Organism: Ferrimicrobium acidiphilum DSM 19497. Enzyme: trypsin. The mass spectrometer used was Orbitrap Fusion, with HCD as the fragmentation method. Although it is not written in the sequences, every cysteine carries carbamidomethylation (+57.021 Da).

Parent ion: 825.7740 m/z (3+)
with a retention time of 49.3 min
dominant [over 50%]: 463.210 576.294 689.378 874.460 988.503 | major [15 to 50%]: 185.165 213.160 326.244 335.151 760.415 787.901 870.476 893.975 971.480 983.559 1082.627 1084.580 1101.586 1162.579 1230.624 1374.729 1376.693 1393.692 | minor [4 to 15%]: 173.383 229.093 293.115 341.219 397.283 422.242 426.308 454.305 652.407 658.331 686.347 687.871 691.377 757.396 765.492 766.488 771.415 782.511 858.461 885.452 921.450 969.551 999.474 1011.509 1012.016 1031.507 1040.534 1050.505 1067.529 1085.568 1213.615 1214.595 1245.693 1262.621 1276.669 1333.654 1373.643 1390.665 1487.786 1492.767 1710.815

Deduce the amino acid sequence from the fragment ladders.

Given a precursor m/z of 825.7740 and a charge of 3+, the neutral mass equals 2474.300 Da.

Series: y; read from: C-terminus; start: water plus a proton (19.018):
y2 335.151: +316.133 = perhaps C(+57.02) + R (order unknown)
y3 463.210: +128.059 = Q
y4 576.294: +113.084 = L/I
y5 689.378: +113.084 = L/I
y6 760.415: +71.037 = A
y7 874.460: +114.045 = N
y8 988.503: +114.043 = N
y9 1101.586: +113.083 = L/I
y10 1230.624: +129.038 = E
y11 1393.692: +163.068 = Y
y12 1492.767: +99.075 = V
Remaining mass between the last y ion and MH+: 982.54 = a gap, left open

Reading the b ions from the N-terminus, with a proton (1.007) as the start:
b2 213.160: +212.153 = perhaps L/I + V (order unknown)
b3 326.244: +113.084 = L/I
b4 397.283: +71.039 = A
b5 454.305: +57.022 = G
b7 652.407: +198.102 = perhaps P + T (order unknown)
b8 765.492: +113.085 = L/I
b? 983.559: +218.067 = perhaps A + M(+15.99), or M + S (order unknown)
b? 1082.627: +99.068 = V
b? 1245.693: +163.066 = Y
b? 1374.729: +129.036 = E

So far the sequence reads <gap 212.153>LAG<gap 198.102>L<gap 218.067>VYELNNALLQ<gap 316.133>, with masses in place of the unread parts. I and L are not distinguished.

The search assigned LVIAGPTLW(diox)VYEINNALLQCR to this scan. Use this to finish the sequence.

Gap 212.153 -> LV (212.152)
Gap 198.102 -> PT (198.100)
Gap 218.067 -> W(diox) (218.069)
Gap 316.133 -> C(cam)R (316.132)
The whole peptide comes to 2474.299 Da, against 2474.300 measured.

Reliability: highly likely
Annotation: {"185.17": "a2", "213.16": "b2", "229.09": "internal-NN", "293.12": "internal-YE", "326.24": "b3", "335.15": "y2", "341.22": "internal-VIAG", "397.28": "b4", "426.31": "a5", "454.31": "b5", "463.21": "y3", "576.29": "y4", "652.41": "b7", "689.38": "y5", "760.42": "y6", "765.49": "b8", "874.46": "y7", "971.48": "y8-NH3", "983.56": "b9", "988.50": "y8", "1011.51": "y16(2+)", "1012.02": "y16(2+) isotope", "1031.51": "y17-NH3(2+)", "1082.63": "b10", "1101.59": "y9", "1230.62": "y10", "1245.69": "b11", "1374.73": "b12", "1393.69": "y11", "1492.77": "y12"}